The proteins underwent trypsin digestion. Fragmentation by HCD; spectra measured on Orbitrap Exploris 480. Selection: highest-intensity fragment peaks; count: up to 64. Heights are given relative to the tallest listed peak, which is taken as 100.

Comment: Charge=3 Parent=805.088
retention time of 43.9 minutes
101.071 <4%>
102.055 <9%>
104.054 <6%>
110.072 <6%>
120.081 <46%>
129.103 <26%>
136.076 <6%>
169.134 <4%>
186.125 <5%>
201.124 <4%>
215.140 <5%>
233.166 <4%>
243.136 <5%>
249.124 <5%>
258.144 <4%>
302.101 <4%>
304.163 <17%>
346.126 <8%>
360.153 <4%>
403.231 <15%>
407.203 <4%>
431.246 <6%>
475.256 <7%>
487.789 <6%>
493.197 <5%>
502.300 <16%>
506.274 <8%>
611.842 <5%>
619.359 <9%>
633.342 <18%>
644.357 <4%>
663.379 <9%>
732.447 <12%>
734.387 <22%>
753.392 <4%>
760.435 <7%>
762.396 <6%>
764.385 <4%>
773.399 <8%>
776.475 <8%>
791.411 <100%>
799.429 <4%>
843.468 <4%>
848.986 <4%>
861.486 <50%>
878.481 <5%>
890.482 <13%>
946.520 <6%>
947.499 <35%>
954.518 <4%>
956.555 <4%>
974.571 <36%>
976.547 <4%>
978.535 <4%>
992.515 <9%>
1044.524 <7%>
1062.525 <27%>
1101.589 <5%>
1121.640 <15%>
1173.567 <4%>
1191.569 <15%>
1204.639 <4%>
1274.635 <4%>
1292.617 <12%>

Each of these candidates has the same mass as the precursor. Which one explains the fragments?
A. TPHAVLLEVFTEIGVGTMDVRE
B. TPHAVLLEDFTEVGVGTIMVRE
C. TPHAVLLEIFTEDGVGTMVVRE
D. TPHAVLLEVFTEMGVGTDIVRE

C, namely TPHAVLLEIFTEDGVGTMVVRE. Count of matched b and y ions: 8 for A, 8 for B, 22 for C and 8 for D.

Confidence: 0.99
Assigned peaks:
102.055  imm(E)
104.054  imm(M)
110.072  imm(H)
120.081  imm(F)
215.140  internal LE-CO
243.136  internal LE
249.124  internal FT
258.144  internal VGT
302.101  internal EDG
304.163  y2
346.126  internal TED
403.231  y3
407.203  b4
431.246  b8++
487.789  b9++
493.197  internal FTED
502.300  y4
506.274  b5
611.842  b11++
619.359  b6
633.342  y5
732.447  b7
734.387  y6
753.392  b14-H2O++
762.396  b14++
773.399  y7-H2O
791.411  y7
843.468  b8-H2O
861.486  b8
890.482  y8
947.499  y9
956.555  b9-H2O
974.571  b9
1044.524  y10-H2O
1062.525  y10
1121.640  b10
1173.567  y11-H2O
1191.569  y11
1292.617  y12